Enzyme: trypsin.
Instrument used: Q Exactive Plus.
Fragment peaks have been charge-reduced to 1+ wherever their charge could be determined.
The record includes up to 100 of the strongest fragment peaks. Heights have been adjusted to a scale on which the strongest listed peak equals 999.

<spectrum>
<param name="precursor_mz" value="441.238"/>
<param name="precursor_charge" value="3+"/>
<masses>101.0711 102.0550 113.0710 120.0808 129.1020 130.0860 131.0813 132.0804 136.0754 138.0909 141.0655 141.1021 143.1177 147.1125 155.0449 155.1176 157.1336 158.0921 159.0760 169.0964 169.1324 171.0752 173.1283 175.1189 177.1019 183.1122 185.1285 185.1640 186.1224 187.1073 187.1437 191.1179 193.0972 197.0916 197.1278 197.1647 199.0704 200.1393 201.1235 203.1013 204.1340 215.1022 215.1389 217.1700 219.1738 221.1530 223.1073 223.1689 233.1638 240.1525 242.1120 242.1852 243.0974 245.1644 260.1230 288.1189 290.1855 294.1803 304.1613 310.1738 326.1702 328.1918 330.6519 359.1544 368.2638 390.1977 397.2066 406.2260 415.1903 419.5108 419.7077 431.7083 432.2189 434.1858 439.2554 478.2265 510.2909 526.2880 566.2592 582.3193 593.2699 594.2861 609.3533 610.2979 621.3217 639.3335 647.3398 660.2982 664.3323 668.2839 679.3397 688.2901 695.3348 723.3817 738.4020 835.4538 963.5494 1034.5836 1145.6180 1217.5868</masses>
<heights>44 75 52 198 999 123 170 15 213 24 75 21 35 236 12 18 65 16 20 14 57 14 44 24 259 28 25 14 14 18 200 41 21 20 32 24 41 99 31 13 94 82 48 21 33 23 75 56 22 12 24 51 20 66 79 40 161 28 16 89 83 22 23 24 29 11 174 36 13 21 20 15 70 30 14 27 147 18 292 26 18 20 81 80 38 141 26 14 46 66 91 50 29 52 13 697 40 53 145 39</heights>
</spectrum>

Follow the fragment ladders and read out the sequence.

A precursor at m/z 441.238 with charge 3+ means a neutral mass of 1320.692 Da.

y ladder (C-terminus first), start = water + proton (19.018):
y1 147.1125: +128.0947 = K
y2 310.1738: +163.0613 = Y
y3 397.2066: +87.0328 = S
y4 510.2909: +113.0843 = L/I
y5 639.3335: +129.0426 = E
y6 738.4020: +99.0685 = V
y7 835.4538: +97.0518 = P
y8 963.5494: +128.0956 = K
y9 1034.5836: +71.0342 = A
From the final y ion to the full peptide (MH+): 287.12 = possibly T + W (order not shown)

We read the b series from the N-terminus, starting from a proton (1.007):
b1 159.0760: +158.0687 = T with the terminal +57.02
b2 288.1189: +129.0429 = E
b3 359.1544: +71.0355 = A

Result: (cam)-TEAKPVEISYK, 1320.693 Da (calculated). The masses do not tell L from I, so that choice is not read from the ladders.

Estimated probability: 85%
Ion assignments: 129.1020 [y1-H2O], 835.4538 [y7], 147.1125 [y1], 136.0754 [imm. Y], 397.2066 [y3], 131.0813 [a1], 510.2909 [y4], 1145.6180 [y10-H2O], 639.3335 [y5], 130.0860 [y1-NH3], 310.1738 [y2], 326.1702 [int(PVE)], 260.1230 [a2], 102.0550 [imm. E], 1034.5836 [y9], 288.1189 [b2], 963.5494 [y8], 621.3217 [y5-H2O], 582.3193 [y10^2], 359.1544 [b3], 159.0760 [b1], 526.2880 [int(PVEIS)], 439.2554 [int(PVEI)], 738.4020 [y6]